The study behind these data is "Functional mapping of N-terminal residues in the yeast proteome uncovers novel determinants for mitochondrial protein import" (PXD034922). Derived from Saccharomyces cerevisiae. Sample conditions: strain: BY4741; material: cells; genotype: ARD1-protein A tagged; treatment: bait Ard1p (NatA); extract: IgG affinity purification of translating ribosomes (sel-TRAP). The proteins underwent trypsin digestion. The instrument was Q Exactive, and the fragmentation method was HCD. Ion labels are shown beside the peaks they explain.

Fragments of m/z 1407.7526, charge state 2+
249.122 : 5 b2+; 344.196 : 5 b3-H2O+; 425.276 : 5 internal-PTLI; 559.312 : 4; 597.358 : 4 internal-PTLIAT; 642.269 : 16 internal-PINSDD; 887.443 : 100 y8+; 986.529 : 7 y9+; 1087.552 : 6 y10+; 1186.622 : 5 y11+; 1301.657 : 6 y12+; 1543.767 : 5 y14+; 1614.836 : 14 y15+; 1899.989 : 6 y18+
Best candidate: FTLEPTLIATLAELDVTVPINSDDVK
Match confidence: fairly high, 90%
Formula: C127H208N28O43
Precursor error: -1.5 ppm
Intensity explained: 98%
Bond coverage: 9 of 25
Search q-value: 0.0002
Protein: Nuclear segregation protein BFR1 (BFR1, P38934)
Residues: 378-403
Residues the ladder does not order: F1-T2, L3-I8, A9-L11, E13-L14, P19-K26